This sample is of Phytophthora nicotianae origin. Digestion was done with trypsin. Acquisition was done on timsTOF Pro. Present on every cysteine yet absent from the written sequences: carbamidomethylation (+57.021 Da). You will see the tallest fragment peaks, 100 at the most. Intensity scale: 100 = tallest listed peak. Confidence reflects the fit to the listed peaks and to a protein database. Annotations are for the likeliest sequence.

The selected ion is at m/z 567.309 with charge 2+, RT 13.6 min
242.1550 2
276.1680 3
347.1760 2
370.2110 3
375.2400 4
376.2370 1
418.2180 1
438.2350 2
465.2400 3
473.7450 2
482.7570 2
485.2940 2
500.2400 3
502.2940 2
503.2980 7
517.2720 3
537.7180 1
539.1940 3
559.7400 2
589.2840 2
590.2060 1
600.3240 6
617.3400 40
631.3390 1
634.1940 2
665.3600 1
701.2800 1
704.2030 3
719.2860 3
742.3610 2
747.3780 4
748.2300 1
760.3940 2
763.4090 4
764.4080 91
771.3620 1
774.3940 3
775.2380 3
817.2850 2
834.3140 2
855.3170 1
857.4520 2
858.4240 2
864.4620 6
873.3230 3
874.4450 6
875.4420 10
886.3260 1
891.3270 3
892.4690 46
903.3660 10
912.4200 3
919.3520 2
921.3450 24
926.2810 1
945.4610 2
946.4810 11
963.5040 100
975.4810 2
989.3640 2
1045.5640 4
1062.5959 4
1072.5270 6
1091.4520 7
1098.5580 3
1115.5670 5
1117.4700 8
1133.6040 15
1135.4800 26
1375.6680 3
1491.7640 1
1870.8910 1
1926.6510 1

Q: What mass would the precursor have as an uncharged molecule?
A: 1132.603 Da. Working: subtract the proton mass 1.00728 from the m/z, then multiply by 2.

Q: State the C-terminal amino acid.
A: R (arginine).

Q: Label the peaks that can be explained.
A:
963.5040,y8+
764.4080,y6+
892.4690,y7+
617.3400,y5+
946.4810,y8-NH3+
875.4420,y7-NH3+
503.2980,y4+
375.2400,y3+
747.3780,y6-NH3+
370.2110,b4+
276.1680,y2+
473.7450,y8-NH3++
742.3610,b7-NH3+
242.1550,b3+
347.1760,internal AQF

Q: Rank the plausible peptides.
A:
1. AVAQFNQVTR 0.99

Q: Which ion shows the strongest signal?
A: The identity of the m/z 963.5040 peak is y8+: the last 8 residues (AQFNQVTR), charge 1+.